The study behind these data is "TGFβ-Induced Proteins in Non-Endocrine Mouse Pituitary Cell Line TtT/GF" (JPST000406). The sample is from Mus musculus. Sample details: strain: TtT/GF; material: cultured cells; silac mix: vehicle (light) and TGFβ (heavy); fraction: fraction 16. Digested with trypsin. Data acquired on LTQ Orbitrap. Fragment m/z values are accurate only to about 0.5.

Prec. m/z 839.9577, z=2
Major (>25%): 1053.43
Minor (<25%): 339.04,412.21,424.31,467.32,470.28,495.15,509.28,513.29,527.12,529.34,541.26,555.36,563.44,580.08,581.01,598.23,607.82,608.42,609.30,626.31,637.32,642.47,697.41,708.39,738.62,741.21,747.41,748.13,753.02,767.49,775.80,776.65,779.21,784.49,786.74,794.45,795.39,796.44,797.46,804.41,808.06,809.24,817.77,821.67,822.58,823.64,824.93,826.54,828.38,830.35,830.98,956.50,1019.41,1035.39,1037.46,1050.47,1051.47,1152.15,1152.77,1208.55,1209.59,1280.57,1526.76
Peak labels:
| m/z | ion |
|---|---|
| 642.47 | y5 |
| 741.21 | y6 |
| 828.38 | y7 |
| 1053.43 | y9 |
| 1209.59 | y11 |
| 1280.57 | y12 |
| 626.31 | b7 |
| 1037.46 | b11 |
| 1526.76 | b15 |
| 795.39 | y15-H2O²⁺ |
| 509.28 | b6-H2O |
| 608.42 | b7-H2O |
| 598.23 | a7 |
| 830.98 | prec-H2O²⁺ |
| 609.30 | b7-H2O M+1 |
Peptide: AITIAGVPQSVTEC[+57.0215]VK[+6.0201]
Reliability: 0.99
Close rivals: none close
PTMs: carbamidomethylation on C14 and a heavy SILAC label on K16
Elemental formula: C66[13C]6H125N19O24S
Theoretical neutral mass: 1677.9067 Da
Mass error: -3.5 ppm
Protein: Poly(rC)-binding protein 1 (Pcbp1, P60335)
Position in protein: 145-160
Species: Mus musculus
Order taken from the database: A1-I4, G6-V7, P8-Q9, T12-V15